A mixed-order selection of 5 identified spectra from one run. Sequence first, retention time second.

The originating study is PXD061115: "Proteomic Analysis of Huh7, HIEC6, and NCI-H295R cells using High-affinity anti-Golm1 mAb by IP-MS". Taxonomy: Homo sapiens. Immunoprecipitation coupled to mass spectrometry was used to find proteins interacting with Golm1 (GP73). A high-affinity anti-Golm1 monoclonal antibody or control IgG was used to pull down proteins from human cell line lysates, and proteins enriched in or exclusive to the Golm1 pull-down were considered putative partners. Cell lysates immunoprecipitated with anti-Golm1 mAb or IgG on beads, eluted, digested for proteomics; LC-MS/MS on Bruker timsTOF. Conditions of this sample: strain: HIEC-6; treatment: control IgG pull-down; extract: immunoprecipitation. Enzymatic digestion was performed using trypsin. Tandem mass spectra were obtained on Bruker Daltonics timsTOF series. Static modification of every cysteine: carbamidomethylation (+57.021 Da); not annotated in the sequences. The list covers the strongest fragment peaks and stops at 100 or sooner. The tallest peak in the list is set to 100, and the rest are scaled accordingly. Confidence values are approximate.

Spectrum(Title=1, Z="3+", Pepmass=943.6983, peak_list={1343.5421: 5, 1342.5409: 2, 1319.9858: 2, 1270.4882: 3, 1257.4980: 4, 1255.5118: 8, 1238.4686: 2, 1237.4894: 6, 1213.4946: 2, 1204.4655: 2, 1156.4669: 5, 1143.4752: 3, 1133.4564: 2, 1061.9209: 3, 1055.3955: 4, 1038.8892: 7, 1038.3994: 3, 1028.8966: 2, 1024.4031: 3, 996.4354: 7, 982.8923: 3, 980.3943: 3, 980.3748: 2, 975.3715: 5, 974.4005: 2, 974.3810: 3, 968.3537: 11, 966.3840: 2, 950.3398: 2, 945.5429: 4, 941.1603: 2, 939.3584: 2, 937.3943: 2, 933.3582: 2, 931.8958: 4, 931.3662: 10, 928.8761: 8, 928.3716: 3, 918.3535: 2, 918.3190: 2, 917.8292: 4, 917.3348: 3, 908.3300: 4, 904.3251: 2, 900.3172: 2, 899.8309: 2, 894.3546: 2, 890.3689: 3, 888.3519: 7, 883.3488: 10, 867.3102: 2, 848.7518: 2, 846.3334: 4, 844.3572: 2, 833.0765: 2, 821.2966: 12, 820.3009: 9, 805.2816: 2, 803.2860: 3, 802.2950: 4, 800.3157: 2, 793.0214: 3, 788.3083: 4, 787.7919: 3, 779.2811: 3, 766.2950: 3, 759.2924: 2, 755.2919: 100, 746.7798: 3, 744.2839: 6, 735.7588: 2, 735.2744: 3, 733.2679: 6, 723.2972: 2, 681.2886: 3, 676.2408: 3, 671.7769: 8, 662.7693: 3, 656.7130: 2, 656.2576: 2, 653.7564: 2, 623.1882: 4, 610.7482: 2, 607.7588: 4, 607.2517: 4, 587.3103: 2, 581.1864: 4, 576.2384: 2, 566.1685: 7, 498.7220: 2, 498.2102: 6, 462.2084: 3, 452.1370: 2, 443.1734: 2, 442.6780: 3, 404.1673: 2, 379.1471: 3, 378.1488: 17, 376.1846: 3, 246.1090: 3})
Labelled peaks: 498.2102 (y3 +CYR) | 755.2919 (y5 +PC) | 378.1488 (y5++) | 883.3488 (y6 +Q) | 996.4354 (y7 +L) | 498.7220 (y7++) | 1156.4669 (y8 +C) | 1213.4946 (y9 +G) | 607.2517 (y9++) | 1270.4882 (y10 +G) | 744.2839 (y12++ +CG) | 787.7919 (y13++ +S) | 844.3572 (y14++ +L) | 931.3662 (y16++ +SS) | 246.1090 (b3 +TGS) | 566.1685 (b5 +CC) | 623.1882 (b6 +G) | 821.2966 (b8 +PT) | 968.3537 (b9 +F) | 1055.3955 (b10 +S) | 1255.5118 (b12 +SL) | 1342.5409 (b13 +S) | 735.7588 (y12-NH3++) | 779.2811 (y13-NH3++) | 803.2860 (b8-H2O) | 950.3398 (b9-H2O) | 1237.4894 (b12-H2O) | 581.1864 (internal PCCY) | 607.7588 (y9++ isotope)
Top hit: TGSCCGPTFSSLSCGGGCLQPCCYR
Confidence: 99%
RT: 21.4 min

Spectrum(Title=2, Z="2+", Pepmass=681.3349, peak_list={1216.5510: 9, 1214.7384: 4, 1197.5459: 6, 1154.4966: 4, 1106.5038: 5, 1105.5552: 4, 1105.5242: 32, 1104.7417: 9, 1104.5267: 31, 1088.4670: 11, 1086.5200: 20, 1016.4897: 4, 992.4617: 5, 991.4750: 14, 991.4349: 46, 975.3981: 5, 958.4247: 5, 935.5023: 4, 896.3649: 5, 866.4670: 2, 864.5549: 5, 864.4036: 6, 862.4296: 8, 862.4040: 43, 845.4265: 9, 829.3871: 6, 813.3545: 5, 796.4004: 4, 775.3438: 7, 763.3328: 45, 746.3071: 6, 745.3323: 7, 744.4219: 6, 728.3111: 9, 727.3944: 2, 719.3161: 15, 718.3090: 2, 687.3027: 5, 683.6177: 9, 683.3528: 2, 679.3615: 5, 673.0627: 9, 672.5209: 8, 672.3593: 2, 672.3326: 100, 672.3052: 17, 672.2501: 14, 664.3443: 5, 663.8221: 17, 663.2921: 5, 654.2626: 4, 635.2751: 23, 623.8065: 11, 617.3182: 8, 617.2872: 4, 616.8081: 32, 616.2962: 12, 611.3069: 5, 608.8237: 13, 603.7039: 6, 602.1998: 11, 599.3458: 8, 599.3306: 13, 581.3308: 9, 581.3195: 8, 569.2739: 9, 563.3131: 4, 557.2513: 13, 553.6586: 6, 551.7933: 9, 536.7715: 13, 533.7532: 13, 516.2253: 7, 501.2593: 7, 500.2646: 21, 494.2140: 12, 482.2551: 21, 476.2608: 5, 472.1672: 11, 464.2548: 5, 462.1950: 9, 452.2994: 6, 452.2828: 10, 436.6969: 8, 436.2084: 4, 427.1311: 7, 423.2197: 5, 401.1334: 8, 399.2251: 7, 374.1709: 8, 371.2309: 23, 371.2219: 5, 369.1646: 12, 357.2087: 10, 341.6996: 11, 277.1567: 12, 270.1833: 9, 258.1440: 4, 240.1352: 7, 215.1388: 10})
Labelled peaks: 635.2751 (y5) | 763.3328 (y6 +Q) | 862.4040 (y7 +V) | 991.4349 (y8 +E) | 1104.5267 (y9 +L) | 616.8081 (y10++ +K) | 258.1440 (b2 +EK) | 371.2309 (b3 +L) | 500.2646 (b4 +E) | 599.3458 (b5 +V) | 727.3944 (b6 +Q) | 1086.5200 (b9 +CQA) | 745.3323 (y6-H2O) | 746.3071 (y6-NH3) | 240.1352 (b2-H2O) | 482.2551 (b4-H2O) | 581.3308 (b5-H2O) | 1197.5459 (b10-H2O) | 672.3326 (precursor-H2O++) | 1105.5242 (y9 isotope)
Top hit: EKLEVQCQAEK
Confidence: 99%
RT: 10.0 min

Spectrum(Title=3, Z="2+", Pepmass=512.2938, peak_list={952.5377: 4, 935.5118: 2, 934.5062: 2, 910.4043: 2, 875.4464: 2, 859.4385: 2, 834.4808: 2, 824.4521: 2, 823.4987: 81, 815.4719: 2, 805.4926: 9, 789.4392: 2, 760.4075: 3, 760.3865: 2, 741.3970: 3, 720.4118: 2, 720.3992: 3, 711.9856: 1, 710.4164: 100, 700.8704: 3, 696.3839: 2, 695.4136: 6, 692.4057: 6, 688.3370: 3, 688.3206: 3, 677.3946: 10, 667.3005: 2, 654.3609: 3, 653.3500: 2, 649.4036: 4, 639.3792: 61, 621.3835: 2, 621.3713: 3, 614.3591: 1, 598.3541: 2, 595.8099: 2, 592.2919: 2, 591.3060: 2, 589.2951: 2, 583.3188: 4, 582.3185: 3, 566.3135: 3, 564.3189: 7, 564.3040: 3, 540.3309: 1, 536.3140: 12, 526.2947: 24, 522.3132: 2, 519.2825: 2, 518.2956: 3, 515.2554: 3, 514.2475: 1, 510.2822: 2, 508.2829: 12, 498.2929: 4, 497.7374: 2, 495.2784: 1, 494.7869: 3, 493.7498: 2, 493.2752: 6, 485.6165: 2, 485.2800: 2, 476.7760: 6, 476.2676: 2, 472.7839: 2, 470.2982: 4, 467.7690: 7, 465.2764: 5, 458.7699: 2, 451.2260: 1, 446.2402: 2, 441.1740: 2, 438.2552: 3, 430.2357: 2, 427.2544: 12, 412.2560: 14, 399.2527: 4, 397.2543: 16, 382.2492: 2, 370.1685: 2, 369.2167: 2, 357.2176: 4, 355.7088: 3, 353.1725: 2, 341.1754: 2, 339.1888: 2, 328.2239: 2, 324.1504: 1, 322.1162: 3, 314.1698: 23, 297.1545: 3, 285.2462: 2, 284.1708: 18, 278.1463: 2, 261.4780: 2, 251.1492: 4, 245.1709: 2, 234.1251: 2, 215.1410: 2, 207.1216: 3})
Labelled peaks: 284.1708 (y2 +HK) | 397.2543 (y3 +L) | 526.2947 (y4 +E) | 639.3792 (y5 +L) | 710.4164 (y6 +A) | 355.7088 (y6++) | 823.4987 (y7 +L) | 412.2560 (y7++) | 952.5377 (y8 +E) | 476.7760 (y8++) | 314.1698 (b3 +AEL) | 498.2929 (b5 +AL) | 508.2829 (y4-H2O) | 621.3713 (y5-H2O) | 692.4057 (y6-H2O) | 805.4926 (y7-H2O) | 935.5118 (y8-NH3) | 467.7690 (y8-H2O++) | 430.2357 (b8-H2O++) | 470.2982 (a5) | 251.1492 (internal LH) | 427.2544 (internal ELAL) | 493.2752 (internal LELH)
Top hit: AELALELHK
Confidence: 99%
RT: 16.9 min

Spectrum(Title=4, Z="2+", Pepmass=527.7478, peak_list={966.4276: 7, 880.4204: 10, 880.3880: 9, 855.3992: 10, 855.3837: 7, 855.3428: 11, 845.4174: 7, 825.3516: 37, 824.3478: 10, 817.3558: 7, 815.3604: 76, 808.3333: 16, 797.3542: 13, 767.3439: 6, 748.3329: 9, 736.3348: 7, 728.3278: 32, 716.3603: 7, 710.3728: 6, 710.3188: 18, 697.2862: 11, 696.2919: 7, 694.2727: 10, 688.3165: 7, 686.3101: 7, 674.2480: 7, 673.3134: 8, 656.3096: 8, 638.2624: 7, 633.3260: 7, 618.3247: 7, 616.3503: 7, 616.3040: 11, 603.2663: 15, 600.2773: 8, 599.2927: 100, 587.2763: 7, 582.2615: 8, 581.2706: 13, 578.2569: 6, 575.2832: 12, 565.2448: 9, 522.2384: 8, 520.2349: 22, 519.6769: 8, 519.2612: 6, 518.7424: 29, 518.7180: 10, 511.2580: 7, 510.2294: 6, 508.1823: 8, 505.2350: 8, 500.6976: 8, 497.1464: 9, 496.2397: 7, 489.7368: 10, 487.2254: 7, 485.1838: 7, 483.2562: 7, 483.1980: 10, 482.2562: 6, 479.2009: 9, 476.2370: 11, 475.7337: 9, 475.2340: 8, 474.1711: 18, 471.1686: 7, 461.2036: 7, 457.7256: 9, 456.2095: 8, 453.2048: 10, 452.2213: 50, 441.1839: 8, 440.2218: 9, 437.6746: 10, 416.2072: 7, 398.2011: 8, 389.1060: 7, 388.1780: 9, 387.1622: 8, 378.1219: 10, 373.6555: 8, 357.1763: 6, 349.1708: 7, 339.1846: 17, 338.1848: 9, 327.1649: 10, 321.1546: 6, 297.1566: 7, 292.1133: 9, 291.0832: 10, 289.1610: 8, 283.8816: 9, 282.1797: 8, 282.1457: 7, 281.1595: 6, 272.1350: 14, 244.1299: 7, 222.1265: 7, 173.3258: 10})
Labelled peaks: 289.1610 (y2 +NR) | 452.2213 (y3 +Y) | 599.2927 (y4 +F) | 728.3278 (y5 +E) | 815.3604 (y6 +S) | 327.1649 (b3 +(-17.03)-QKS) | 456.2095 (b4 +E) | 603.2663 (b5 +F) | 880.3880 (b7 +YN) | 272.1350 (y2-NH3) | 582.2615 (y4-NH3) | 710.3188 (y5-H2O) | 797.3542 (y6-H2O) | 222.1265 (b2-H2O) | 748.3329 (b6-H2O) | 575.2832 (a5) | 518.7424 (precursor-H2O++)
Top hit: (-17.03)-QKSEFYNR
Confidence: 99%
RT: 12.9 min

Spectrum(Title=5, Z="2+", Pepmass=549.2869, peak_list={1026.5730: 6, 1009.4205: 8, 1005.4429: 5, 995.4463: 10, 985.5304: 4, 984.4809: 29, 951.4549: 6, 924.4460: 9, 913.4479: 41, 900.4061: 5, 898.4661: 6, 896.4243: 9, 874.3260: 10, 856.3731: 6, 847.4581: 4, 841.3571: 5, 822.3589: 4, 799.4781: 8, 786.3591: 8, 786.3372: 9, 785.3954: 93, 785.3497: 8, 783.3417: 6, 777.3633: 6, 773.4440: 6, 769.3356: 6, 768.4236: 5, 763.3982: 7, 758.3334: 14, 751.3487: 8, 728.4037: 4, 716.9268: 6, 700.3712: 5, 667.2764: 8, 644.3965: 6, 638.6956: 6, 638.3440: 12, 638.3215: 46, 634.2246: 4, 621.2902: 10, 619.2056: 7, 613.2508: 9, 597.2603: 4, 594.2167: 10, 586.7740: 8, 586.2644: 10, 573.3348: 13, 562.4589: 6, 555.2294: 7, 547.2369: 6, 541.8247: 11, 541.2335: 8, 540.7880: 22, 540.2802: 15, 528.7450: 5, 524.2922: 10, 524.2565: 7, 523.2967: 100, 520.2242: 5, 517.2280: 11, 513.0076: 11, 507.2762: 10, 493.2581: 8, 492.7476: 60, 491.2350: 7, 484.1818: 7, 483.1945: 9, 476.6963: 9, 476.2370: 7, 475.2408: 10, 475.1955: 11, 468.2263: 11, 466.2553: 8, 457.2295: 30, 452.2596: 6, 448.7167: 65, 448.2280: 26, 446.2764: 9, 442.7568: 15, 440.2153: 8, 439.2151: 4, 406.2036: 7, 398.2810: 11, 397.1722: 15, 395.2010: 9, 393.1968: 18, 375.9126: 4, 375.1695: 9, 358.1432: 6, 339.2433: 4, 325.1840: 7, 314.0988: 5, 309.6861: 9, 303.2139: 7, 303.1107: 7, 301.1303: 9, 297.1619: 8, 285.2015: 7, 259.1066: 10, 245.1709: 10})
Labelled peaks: 303.2139 (y2 +RK) | 523.2967 (y4 +YG) | 638.3215 (y5 +D) | 785.3954 (y6 +F) | 393.1968 (y6++) | 913.4479 (y7 +Q) | 457.2295 (y7++) | 984.4809 (y8 +A) | 492.7476 (y8++) | 951.4549 (b8) | 476.2370 (b8++) | 285.2015 (y2-H2O) | 621.2902 (y5-NH3) | 896.4243 (y7-NH3) | 448.2280 (y7-H2O++) | 448.7167 (y7-NH3++) | 777.3633 (b7-H2O) | 540.2802 (precursor-H2O++)
Top hit: LAQFDYGRK
Confidence: 99%
RT: 13.9 min